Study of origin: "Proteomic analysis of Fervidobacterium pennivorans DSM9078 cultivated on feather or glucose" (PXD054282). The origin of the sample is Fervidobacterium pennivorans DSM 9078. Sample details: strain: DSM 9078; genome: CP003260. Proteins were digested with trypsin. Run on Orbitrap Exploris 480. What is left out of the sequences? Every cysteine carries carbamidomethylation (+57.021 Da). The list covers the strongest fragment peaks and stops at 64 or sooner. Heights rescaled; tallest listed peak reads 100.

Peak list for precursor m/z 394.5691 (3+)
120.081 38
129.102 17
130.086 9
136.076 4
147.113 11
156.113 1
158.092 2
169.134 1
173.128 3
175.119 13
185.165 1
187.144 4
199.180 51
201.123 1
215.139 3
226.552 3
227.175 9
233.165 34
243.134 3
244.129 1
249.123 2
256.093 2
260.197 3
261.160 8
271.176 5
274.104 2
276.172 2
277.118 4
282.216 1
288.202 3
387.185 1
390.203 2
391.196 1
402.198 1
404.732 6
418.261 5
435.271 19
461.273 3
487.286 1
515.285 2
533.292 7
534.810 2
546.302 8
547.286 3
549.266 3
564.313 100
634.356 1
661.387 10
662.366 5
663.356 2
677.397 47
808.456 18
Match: IFIFKDSAIK 99%
Modified residues: none; Molecular formula: C58H92N12O14; Monoisotopic mass: 1180.6856 Da; Mass error: -0.1 ppm; Matched intensity: 36%; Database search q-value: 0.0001; Protein match: Lon protease (lon, H9UA14); Protein positions: 547-556; Precursor neutral mass: 1180.685 Da; Order not fixed by the main ion series: D6-A8
Interpreted peaks: 147.113 (y1), 260.197 (y2), 533.292 (y5), 661.387 (y6), 808.456 (y7), 404.732 (y7^2), 461.273 (y8^2), 534.810 (y9^2), 261.160 (b2), 129.102 (y1-18), 130.086 (y1-17), 201.123 (y4-17^2), 515.285 (y5-18), 233.165 (a2), 256.093 (internal DSA-18), 274.104 (internal DSA), 387.185 (internal DSAI), 391.196 (internal FKD), 402.198 (internal KDSA), 120.081 (immonium F)